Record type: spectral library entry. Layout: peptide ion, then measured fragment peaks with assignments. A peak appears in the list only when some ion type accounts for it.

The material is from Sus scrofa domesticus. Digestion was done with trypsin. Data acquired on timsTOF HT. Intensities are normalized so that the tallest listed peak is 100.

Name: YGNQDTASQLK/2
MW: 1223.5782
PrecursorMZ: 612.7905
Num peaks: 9
463.190 35 b(4)
546.329 43 y(5)
561.191 27 b(5)-NH3
604.280 72 prec-NH3++
647.374 12 y(6)
762.399 100 y(7)
819.326 20 b(8)-H2O
890.458 56 y(8)
1061.526 53 y(10)
Reliability: high, 99%

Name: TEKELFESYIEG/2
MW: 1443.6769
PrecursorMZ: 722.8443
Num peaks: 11
473.728 28 b(8)-H2O++
474.222 43 b(8)-NH3++
601.319 40 b(5)
748.393 34 b(6)
877.430 52 b(7)
946.455 31 b(8)-H2O
964.464 59 b(8)
1109.519 100 b(9)-H2O
1127.535 45 b(9)
1214.584 20 y(10)
1240.611 37 b(10)
Reliability: high, 99%

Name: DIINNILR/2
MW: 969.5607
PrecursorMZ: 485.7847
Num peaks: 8
342.175 3 internal INN
401.288 2 y(3)
515.325 13 y(4)
570.286 2 b(5)
612.345 17 y(5)-NH3
629.371 74 y(5)
725.434 12 y(6)-NH3
742.456 100 y(6)
Reliability: high, 99%